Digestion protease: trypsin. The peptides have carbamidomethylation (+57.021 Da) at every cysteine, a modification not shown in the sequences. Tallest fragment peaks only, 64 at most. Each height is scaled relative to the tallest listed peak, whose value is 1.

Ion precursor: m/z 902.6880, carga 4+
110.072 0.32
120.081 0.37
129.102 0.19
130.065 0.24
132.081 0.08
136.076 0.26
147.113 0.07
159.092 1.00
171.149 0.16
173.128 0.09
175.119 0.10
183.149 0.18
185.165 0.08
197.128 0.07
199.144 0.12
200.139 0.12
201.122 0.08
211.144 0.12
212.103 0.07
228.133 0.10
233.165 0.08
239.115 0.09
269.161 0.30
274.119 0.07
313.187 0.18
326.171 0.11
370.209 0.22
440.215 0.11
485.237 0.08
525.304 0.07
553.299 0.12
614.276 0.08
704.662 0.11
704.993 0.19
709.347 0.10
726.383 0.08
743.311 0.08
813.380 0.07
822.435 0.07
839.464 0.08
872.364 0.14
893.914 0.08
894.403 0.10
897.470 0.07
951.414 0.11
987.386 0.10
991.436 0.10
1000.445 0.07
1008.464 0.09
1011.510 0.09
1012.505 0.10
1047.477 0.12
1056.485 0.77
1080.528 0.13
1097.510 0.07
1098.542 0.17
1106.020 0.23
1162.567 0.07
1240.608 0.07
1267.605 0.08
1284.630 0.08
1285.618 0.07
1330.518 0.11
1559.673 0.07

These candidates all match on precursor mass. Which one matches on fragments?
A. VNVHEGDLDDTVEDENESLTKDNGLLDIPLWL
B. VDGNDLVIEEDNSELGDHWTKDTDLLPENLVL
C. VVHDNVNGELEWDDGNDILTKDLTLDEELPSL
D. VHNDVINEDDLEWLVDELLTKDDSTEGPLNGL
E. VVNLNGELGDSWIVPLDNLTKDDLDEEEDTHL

Candidate E, VVNLNGELGDSWIVPLDNLTKDDLDEEEDTHL. Matched b and y fragment ions: 2 for A, 2 for B, 1 for C, 0 for D and 22 for E.

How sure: 99%
What each peak is:
110.072,H immonium
159.092,W immonium
171.149,a(2)
183.149,int. PL-CO
197.128,int. VP
199.144,b(2)
200.139,int. NL-CO
211.144,int. PL
228.133,int. NL
239.115,int. TH
269.161,y(2)
274.119,int. SW
313.187,b(3)
326.171,int. PLD
370.209,y(3)
440.215,int. PLDN
485.237,y(4)
553.299,int. PLDNL
614.276,y(5)
704.662,y(18)(3+)
704.993,y(18)(3+)+i
709.347,b(7)-NH3
726.383,b(7)
743.311,y(6)
822.435,b(8)-NH3
839.464,b(8)
872.364,y(7)
893.914,y(15)(2+)
951.414,y(16)(2+)
987.386,y(8)
1011.510,b(10)
1012.505,b(10)+i
1047.477,y(18)-H2O(2+)
1056.485,y(18)(2+)
1080.528,b(11)-H2O
1097.510,y(19)-NH3(2+)
1098.542,b(11)
1106.020,y(19)(2+)
1162.567,y(20)(2+)
1267.605,b(12)-NH3
1284.630,b(12)
1330.518,y(11)
1559.673,y(13)